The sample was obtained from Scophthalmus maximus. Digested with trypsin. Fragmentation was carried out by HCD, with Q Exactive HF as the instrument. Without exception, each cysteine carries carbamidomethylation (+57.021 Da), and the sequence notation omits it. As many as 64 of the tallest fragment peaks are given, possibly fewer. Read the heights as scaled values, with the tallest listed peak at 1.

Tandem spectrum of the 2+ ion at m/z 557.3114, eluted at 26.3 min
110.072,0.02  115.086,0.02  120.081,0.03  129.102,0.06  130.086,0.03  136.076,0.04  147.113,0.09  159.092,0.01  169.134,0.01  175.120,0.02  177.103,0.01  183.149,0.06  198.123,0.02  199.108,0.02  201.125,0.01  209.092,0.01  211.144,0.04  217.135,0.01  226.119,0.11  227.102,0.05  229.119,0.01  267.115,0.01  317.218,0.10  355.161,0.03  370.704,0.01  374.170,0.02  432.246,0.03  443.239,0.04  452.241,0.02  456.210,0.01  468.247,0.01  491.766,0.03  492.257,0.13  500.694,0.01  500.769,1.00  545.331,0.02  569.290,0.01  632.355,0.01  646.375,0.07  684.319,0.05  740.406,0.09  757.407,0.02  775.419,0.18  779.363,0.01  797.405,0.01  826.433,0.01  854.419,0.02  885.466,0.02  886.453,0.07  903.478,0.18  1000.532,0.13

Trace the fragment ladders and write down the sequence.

Precursor neutral mass is 1112.608 Da (m/z 557.3114, charge state 2+).

We read the y series from the C-terminus, starting from water plus a proton (19.018):
y1 147.113: +128.095 = K
y3 317.218: +170.105 = a gap (could be A + V, or G + L/I, in either order)
y4 432.246: +115.028 = D
y5 545.331: +113.085 = L/I
y6 646.375: +101.044 = T
y7 775.419: +129.044 = E
y8 903.478: +128.059 = Q
y9 1000.532: +97.054 = P
From the last y ion to the whole peptide (MH+): 113.08 = L/I

We read the b series from the N-terminus, starting from a proton (1.007):
b2 211.144: +210.137 = a gap (could be L/I + P, in either order)
b4 468.247: +257.103 = a gap (could be A + W, or C(+57.02) + P, or E + Q, in either order)
b5 569.290: +101.043 = T
b7 797.405: +228.115 = a gap (could be D + L/I, or E + V, in either order)
b8 854.419: +57.014 = G
From the final b ion to the whole peptide (MH+ minus water): 241.19 = a gap (could be K + L/I, in either order)

Given the precursor mass, the b ion at 854.419 and the y ion at 147.113 break bonds that are 113.09 apart: L/I

IPQETLDGLK is the matched peptide, and its calculated mass is 1112.608 Da. The ladders do not distinguish L from I.

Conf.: confident
Ion assignments:
129.102  y1-18
130.086  y1-17
147.113  y1
183.149  a2
198.123  internal PQ-28
201.125  internal LD-28
211.144  b2
226.119  internal PQ
229.119  internal LD
317.218  y3
355.161  internal PQE
432.246  y4
443.239  y8-18^2
452.241  y8^2
456.210  internal PQET
468.247  b4
491.766  y9-18^2
492.257  y9-17^2
500.769  y9^2
545.331  y5
569.290  b5
646.375  y6
684.319  internal PQETLD
757.407  y7-18
775.419  y7
797.405  b7
826.433  a8
854.419  b8
885.466  y8-18
886.453  y8-17
903.478  y8
1000.532  y9